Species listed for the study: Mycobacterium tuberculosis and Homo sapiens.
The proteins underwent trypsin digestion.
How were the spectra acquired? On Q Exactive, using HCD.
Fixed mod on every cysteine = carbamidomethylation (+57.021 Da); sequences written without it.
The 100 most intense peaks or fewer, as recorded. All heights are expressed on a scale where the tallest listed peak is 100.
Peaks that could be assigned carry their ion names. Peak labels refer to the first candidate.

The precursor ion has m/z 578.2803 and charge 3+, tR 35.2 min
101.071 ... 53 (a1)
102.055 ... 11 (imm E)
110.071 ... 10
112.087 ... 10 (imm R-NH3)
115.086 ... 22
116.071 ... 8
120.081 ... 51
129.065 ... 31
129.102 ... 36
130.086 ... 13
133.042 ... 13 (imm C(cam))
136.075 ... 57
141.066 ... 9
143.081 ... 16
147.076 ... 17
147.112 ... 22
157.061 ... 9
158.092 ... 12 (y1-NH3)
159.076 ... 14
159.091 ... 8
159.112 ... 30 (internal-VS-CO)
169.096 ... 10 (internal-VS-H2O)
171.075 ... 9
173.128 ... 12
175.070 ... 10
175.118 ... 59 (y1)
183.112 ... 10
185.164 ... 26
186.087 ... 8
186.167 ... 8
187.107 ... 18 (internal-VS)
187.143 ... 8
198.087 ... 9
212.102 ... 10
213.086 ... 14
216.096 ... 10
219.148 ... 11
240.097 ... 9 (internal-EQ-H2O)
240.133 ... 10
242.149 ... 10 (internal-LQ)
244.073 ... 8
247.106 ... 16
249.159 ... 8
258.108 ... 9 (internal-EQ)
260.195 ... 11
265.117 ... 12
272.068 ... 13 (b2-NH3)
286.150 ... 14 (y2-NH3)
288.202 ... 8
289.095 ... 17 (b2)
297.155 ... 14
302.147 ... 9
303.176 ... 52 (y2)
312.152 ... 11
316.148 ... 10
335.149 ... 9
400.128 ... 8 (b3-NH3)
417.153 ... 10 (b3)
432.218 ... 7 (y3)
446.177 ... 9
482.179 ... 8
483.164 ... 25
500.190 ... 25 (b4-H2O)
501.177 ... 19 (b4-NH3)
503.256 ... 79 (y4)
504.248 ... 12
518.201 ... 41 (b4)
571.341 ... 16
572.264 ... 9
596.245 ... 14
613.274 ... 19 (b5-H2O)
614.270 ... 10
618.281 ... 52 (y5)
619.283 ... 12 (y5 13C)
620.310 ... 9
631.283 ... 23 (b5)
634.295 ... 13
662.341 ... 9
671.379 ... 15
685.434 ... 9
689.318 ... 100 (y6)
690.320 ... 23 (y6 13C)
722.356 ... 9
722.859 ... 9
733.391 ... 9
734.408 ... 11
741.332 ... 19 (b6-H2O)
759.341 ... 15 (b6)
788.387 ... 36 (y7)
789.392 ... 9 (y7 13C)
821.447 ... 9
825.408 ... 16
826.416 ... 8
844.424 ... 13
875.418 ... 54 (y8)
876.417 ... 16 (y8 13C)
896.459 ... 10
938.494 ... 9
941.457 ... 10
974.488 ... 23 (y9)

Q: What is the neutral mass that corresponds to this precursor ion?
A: The neutral mass is 1731.819 Da, from (m/z − 1.00728) × 3.

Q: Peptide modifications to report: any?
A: No reportable modification.

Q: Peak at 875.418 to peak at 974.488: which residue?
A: That is a gap of 99.070, so it matches valine (V) (residue mass 99.068).

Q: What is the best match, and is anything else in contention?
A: QCQTLQVSVADAEQR
Match probability: 0.99

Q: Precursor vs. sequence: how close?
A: A theoretical m/z of 578.2809 puts the error at -1.1 ppm.

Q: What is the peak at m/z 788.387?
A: It is y7 at m/z 788.387: the last 7 residues (VADAEQR), charge 1+.